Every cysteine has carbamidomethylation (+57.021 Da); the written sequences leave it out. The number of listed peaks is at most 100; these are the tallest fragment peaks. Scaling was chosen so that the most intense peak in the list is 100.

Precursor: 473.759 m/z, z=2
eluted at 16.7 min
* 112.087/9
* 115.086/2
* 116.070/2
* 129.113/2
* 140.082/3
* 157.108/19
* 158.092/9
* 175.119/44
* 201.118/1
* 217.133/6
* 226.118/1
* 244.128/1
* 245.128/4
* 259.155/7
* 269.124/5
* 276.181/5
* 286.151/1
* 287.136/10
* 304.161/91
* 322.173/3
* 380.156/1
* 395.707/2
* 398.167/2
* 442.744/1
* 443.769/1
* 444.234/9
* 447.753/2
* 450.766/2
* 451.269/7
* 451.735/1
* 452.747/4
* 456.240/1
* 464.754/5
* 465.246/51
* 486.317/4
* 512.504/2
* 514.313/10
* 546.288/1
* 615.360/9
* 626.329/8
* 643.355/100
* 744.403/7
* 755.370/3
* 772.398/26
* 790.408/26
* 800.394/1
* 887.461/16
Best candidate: RFPLEER - 99%
Chemical formula: C42H67N13O12
Calculated monoisotopic mass: 945.5032 Da
Share of listed intensity explained: 87%
Bond coverage: 6 of 6
Protein's organism: Escherichia coli
Ion assignments:
ion	m/z
imm. R-NH3	112.087
a1	129.113
y1-H2O	157.108
y1-NH3	158.092
y1	175.119
int FP-CO	217.133
int FP	245.128
a2	276.181
y2-H2O	286.151
y2-NH3	287.136
y2	304.161
y5^2	322.173
y6^2	395.707
precursor-H2O^2	464.754
precursor-NH3^2	465.246
a4	486.317
b4	514.313
y4	546.288
a5	615.360
b5-NH3	626.329
b5	643.355
a6	744.403
b6-NH3	755.370
b6	772.398
y6	790.408

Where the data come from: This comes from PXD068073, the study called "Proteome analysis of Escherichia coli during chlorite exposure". The biological material was derived from Escherichia coli. For digestion, trypsin was used. Data were collected on Orbitrap Astral.